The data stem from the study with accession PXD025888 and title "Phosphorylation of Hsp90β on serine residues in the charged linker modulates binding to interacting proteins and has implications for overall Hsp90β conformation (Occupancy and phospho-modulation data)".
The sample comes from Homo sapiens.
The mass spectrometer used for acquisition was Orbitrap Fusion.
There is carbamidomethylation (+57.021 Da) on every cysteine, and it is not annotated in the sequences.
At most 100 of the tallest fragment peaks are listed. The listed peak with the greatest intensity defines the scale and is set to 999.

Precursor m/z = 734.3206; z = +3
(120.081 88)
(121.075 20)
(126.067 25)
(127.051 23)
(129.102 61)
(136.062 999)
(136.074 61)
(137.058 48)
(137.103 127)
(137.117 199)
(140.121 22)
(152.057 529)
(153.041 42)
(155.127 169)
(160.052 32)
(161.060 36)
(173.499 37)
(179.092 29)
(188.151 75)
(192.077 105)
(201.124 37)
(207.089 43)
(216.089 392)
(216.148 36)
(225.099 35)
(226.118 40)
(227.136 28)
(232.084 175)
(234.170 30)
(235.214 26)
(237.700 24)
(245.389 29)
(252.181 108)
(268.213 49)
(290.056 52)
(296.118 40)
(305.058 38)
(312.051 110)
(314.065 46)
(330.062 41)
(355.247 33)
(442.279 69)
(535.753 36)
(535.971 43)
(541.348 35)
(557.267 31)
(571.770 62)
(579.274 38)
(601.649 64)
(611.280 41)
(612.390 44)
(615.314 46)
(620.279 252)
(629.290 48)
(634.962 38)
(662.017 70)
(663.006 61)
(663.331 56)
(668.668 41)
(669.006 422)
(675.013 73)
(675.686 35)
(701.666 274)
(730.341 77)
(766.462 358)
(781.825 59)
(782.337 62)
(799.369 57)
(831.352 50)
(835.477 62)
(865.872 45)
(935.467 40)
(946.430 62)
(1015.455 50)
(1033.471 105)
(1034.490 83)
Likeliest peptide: SDVFR[Label:13C(6)15N(4)]DS[Phospho]FSHS[Phospho]PGAVSSLK[Label:13C(6)15N(2)]
Reliability: 70%
Next best: S[Phospho]DVFR[Label:13C(6)15N(4)]DSFSHS[Phospho]PGAVSSLK[Label:13C(6)15N(2)] (confidence 20%); SDVFR[Label:13C(6)15N(4)]DSFS[Phospho]HS[Phospho]PGAVSSLK[Label:13C(6)15N(2)] (confidence 10%)
The doubt is over which residue is modified.
Observed mass: 2199.940 Da
Peaks accounted for, taking the likeliest candidate:
* 766.462 = y8
* 701.666 = precursor-98(3+)
* 137.117 = y1-18
* 155.127 = y1
* 1033.471 = b9-98
* 120.081 = imm(F)
* 1034.490 = b9-98 13C
* 730.341 = b6
* 442.279 = y4
* 782.337 = b14-98(2+) 13C
* 835.477 = y9-98
* 946.430 = b8-98
* 781.825 = b14-98(2+)
* 799.369 = b7-98
* 831.352 = b15-98(2+)
* 268.213 = y2
* 615.314 = b5
* 612.390 = y6
* 226.118 = PGA internal
* 579.274 = y11(2+)
* 535.753 = y10(2+)
* 541.348 = y5
* 355.247 = y3